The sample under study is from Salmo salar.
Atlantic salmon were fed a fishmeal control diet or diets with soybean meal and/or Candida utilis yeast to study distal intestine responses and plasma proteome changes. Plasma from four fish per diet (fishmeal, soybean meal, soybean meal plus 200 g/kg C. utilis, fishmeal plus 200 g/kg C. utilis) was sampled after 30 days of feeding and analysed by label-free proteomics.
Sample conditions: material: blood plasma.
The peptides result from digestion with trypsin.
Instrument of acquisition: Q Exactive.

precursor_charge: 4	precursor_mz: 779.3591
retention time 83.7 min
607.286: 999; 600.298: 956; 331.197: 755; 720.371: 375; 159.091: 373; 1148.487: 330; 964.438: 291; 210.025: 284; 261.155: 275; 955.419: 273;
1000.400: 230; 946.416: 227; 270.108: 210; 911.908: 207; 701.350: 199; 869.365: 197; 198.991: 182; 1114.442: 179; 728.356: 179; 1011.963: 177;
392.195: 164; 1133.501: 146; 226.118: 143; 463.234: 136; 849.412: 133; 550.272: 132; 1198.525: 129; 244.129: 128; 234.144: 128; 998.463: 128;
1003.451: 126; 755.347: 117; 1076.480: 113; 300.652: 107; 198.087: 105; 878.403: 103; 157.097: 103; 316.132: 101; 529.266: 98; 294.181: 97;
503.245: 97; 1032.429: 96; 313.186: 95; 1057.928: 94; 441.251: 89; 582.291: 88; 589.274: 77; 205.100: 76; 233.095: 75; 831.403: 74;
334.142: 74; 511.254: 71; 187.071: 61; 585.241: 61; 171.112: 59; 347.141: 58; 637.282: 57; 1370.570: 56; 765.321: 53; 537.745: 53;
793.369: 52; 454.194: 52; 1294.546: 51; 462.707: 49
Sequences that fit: {"LGDKDAQC[+57.0215]SGLQDRYDSLQDELGSAMNK": "99%"}
Mods: carbamidomethylation on C8
Formula: C126H204N38O50S2
Theoretical neutral mass: 3113.4030 Da
Matched intensity: 49%
Backbone bonds with an ion: 14 of 27
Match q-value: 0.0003
Protein's organism: Salmo salar
Fragment matches:
m/z 261.155: y2+ +NK
m/z 392.195: y3+ +M
m/z 463.234: y4+ +A
m/z 607.286: y6+ +GS
m/z 720.371: y7+ +L
m/z 849.412: y8+ +E
m/z 964.438: y9+ +D
m/z 171.112: b2+ +LG
m/z 529.266: b5+ +DKD
m/z 600.298: b6+ +A
m/z 300.652: b6++
m/z 728.356: b7+ +Q
m/z 911.908: b16++
m/z 955.419: b17++ +S
m/z 637.282: b17+++
m/z 1011.963: b18++ +L
m/z 1133.501: b20++ +QD
m/z 244.129: y2-NH3+
m/z 589.274: y6-H2O+
m/z 831.403: y8-H2O+
m/z 537.745: y10-H2O++
m/z 511.254: b5-H2O+
m/z 582.291: b6-H2O+
m/z 1003.451: b18-NH3++
m/z 187.071: int DA
m/z 347.141: int GSAM